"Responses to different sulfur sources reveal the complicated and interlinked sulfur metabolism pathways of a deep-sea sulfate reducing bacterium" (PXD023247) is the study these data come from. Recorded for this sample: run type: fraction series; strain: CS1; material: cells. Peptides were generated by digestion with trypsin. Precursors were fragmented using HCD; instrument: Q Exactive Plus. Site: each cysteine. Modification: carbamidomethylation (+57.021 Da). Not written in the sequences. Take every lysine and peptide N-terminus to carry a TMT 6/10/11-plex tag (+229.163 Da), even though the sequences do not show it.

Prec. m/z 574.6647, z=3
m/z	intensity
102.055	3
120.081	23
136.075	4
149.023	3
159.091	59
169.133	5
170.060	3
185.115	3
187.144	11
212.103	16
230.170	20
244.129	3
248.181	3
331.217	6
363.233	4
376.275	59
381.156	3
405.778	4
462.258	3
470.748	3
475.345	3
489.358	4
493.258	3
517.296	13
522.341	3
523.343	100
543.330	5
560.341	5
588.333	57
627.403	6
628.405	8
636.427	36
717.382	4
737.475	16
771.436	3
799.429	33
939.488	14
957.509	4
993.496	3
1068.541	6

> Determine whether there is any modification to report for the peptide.
The answer is no.

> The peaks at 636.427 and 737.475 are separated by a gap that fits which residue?
Gap: 101.048 | Match: threonine (T) | Residue mass: 101.048

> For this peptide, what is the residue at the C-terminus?
Lysine, symbol K.

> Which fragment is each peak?
y1 +K (376.275) | y2 +F (523.343) | y3 +I (636.427) | y4 +T (737.475) | b1 +T (331.217) | b2 +W (517.296) | b3 +A (588.333) | b5 +PN (799.429) | b7-H2O (1068.541) | a3 (560.341) | a5 (771.436) | PN internal (212.103) | Imm-F (120.081) | Imm-W (159.091) | whole tag (230.170)

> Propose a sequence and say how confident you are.
TWAPNWTIFK, probability 99%

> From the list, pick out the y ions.
y1, y2, y3 and y4.

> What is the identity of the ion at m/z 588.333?
The peak at m/z 588.333 is b3: the first 3 residues (TWA), charge 1+.